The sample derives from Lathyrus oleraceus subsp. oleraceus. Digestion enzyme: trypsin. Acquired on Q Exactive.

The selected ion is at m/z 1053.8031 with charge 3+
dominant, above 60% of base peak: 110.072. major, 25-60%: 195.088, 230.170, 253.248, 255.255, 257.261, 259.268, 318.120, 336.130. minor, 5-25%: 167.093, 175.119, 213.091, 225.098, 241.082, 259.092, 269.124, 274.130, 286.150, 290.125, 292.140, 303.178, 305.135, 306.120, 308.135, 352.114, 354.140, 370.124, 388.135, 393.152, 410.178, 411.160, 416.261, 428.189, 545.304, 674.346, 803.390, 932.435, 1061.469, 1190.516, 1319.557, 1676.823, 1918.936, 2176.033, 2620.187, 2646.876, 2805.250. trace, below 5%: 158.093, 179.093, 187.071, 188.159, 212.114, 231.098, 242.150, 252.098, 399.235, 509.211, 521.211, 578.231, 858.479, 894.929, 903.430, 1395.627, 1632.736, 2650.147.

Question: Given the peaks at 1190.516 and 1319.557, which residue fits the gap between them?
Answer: A residue mass of 129.043, that of glutamate (E), matches the observed gap of 129.041.

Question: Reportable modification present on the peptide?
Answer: Yes, the following: a TMT 6/10/11-plex tag on K14.

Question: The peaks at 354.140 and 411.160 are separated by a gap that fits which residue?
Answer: The two peaks differ by 57.020; this matches glycine (G), residue mass 57.021.

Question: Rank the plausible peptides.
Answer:
#1 ESHGQGEEEEELEK(tmt)EEEEEEEIQR [99%]

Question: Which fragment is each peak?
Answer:
m/z 175.119: y1
m/z 303.178: y2
m/z 416.261: y3
m/z 545.304: y4
m/z 674.346: y5
m/z 803.390: y6
m/z 932.435: y7
m/z 1061.469: y8
m/z 1190.516: y9
m/z 1319.557: y10
m/z 1676.823: y11
m/z 903.430: y12^2
m/z 1918.936: y13
m/z 354.140: b3
m/z 411.160: b4
m/z 158.093: y1-NH3
m/z 286.150: y2-NH3
m/z 399.235: y3-NH3
m/z 894.929: y12-NH3^2
m/z 336.130: b3-H2O
m/z 393.152: b4-H2O
m/z 521.211: b5-H2O
m/z 578.231: b6-H2O
m/z 167.093: int(HG-CO)
m/z 187.071: int(GE)
m/z 195.088: int(HG)
m/z 225.098: int(SH)
m/z 231.098: int(EE-CO)
m/z 241.082: int(EE-H2O)
m/z 242.150: int(IQ)
m/z 259.092: int(EE)
m/z 370.124: int(EEE-H2O)
m/z 388.135: int(EEE)
m/z 410.178: int(SHGQ)
m/z 110.072: imm H
m/z 230.170: intact tag

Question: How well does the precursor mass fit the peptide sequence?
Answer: The m/z calculates to 1053.8023, so the error is +0.8 ppm.

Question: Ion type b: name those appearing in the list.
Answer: b3 and b4.